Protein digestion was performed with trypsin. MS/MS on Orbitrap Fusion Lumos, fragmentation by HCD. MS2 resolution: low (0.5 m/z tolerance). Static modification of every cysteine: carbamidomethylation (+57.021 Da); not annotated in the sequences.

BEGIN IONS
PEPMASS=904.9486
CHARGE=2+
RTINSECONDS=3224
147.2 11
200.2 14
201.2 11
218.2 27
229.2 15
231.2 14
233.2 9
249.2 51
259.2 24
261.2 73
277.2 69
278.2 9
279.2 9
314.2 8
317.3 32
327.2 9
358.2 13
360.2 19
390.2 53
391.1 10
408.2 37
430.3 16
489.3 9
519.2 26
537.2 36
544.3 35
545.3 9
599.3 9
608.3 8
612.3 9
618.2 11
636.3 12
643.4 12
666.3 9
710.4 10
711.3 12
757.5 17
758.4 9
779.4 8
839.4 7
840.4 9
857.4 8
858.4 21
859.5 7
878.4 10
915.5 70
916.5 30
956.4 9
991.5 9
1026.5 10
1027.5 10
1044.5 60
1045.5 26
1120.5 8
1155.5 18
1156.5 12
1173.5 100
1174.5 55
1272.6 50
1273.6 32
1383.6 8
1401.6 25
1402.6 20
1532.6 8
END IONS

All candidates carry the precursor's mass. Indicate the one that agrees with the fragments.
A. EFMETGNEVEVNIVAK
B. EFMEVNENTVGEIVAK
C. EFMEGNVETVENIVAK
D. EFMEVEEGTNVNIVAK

EFMEVEEGTNVNIVAK, choice D. A count of matched b and y ions gives 13 for A, 13 for B, 13 for C and 19 for D.

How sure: probable
Annotated peaks: 1173.5 y11 | 915.5 y9 | 277.2 b2 | 1044.5 y10 | 1174.5 y11+i | 390.2 b3-H2O | 249.2 a2 | 1272.6 y12 | 408.2 b3 | 537.2 b4 | 544.3 y5 | 317.3 y3 | 1273.6 y12+i | 916.5 y9+i | 218.2 y2 | 1045.5 y10+i | 519.2 b4-H2O | 1401.6 y13 | 259.2 b2-H2O | 858.4 y8 | 1402.6 y13+i | 1155.5 y11-H2O | 757.5 y7 | 430.3 y4 | 200.2 y2-H2O | 1156.5 y11-H2O+i | 643.4 y6 | 636.3 b5 | 147.2 y1 | 618.2 b5-H2O | 1026.5 y10-H2O | 391.1 b3-H2O+i | 545.3 y5+i | 840.4 y15^2 or y8-H2O | 758.4 y7+i | 1532.6 y14 | 608.3 a5 | 1383.6 y13-H2O | 859.5 y8+i